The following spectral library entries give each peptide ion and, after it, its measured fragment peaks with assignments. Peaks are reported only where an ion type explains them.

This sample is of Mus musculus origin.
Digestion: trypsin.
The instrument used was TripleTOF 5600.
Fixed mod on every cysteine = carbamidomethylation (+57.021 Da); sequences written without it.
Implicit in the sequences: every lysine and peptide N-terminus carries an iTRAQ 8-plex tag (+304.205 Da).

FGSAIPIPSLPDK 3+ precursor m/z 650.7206
[305.211,268] [intact tag]
[451.318,910] [y1]
[452.279,292] [b1]
[596.328,242] [b3]
[663.390,606] [y3]
[667.369,885] [b4]
[762.442,212] [b5-H2O]
[780.455,1000] [b5]
ID confidence: 99%

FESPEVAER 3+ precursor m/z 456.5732
[175.118,705] [y1]
[199.107,367] [int(PE-CO)]
[201.085,132] [int(AE)]
[227.102,524] [int(PE)]
[287.136,148] [y2-NH3]
[305.212,259] [intact tag]
[326.171,153] [int(PEV)]
[358.171,173] [y3-NH3]
[375.200,426] [y3]
[424.283,270] [a1]
[452.277,963] [b1]
[474.265,1000] [y4]
[553.327,186] [a2]
[581.320,488] [b2]
[585.298,229] [y5-H2O]
[603.309,910] [y5]
[650.340,193] [b3-H2O]
[700.362,950] [y6]
[787.391,181] [y7]
ID confidence: 99%